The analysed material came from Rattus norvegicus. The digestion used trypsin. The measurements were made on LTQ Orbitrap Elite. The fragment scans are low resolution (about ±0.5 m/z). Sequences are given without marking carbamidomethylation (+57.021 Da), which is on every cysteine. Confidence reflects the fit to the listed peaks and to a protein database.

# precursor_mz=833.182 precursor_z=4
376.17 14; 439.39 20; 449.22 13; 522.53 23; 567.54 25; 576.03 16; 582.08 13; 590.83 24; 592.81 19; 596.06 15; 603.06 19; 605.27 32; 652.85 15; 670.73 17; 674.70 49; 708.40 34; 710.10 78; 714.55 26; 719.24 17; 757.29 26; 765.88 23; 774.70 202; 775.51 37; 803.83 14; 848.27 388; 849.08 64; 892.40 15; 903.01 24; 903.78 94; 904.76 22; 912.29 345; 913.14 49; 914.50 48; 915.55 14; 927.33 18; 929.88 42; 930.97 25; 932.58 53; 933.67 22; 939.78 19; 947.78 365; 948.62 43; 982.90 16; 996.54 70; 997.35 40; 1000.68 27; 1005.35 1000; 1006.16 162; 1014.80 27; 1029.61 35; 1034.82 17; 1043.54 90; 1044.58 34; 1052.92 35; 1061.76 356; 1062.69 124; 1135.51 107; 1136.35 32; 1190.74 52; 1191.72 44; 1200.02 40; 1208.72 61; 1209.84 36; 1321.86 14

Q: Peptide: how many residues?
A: 27 residues in total.

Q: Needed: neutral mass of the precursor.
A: Computed: 3328.699 Da. Method: (m/z − 1.00728) × 4.

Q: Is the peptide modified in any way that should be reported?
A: Negative.

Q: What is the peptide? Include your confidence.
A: EDSYKPIVEFIDAQFEAYLQEELKIRR
Confidence: near certain

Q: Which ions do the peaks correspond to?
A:
| m/z | ion |
|---|---|
| 674.70 | y10^2 |
| 774.70 | y12^2 |
| 848.27 | y13^2 |
| 912.29 | y14^2 |
| 914.50 | b8-H2O |
| 915.55 | b8-H2O+i |
| 932.58 | b8 |
| 933.67 | b8+i |
| 947.78 | y15^2 |
| 1005.35 | y16^2 |
| 1043.54 | b9-H2O |
| 1061.76 | y17^2 or b9 |
| 1135.51 | y18^2 |
| 1200.02 | y19^2 |
| 1208.72 | b10 |
| 1209.84 | b10+i |